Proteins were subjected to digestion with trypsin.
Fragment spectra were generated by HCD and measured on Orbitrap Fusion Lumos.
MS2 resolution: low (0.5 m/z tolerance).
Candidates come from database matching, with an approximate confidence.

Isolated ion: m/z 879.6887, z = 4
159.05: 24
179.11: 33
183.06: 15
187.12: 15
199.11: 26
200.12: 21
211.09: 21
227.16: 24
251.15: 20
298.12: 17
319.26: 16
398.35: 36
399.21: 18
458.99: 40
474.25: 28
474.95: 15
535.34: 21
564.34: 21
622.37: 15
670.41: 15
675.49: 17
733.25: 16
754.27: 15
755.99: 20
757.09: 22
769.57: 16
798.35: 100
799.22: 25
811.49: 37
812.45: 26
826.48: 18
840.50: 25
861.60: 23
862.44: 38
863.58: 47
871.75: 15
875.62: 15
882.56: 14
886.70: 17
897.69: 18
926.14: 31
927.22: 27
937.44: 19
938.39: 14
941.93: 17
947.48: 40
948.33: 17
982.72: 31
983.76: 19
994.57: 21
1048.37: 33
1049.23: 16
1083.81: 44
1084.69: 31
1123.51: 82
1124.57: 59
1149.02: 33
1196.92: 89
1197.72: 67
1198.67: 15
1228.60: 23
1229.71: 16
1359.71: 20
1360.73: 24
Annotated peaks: {"y3": 319.26, "y9": 947.48, "y9++": 474.25, "y12": 1228.60, "y15++": 755.99, "y18++": 926.14, "y19++": 982.72, "y20++": 1048.37, "y21++": 1083.81, "y23++": 1196.92, "y23+++": 798.35, "y33+++": 1149.02, "b5": 535.34, "b6": 622.37, "b9": 937.44, "b11": 1123.51, "b13++": 675.49, "b2-NH3": 183.06, "y17++ or b8-H2O": 862.44, "b9 13C": 938.39, "y9 13C": 948.33, "b11 13C": 1124.57, "y12 13C": 1229.71}
First choice: AQVHVSEEGGEPEAMLQVLGPKPALPEGTEDTAK via the M+1 peak
Conf.: fair
Competing matches: AQVHVSEEGGEPEAMLQ[Deamidated]VLGPKPALPEGTEDTAK - speculative
The 1 Da shift has two readings: isotope or deamidation.
Species: Mus musculus
Measured neutral mass: 3514.726 Da (M+1 peak)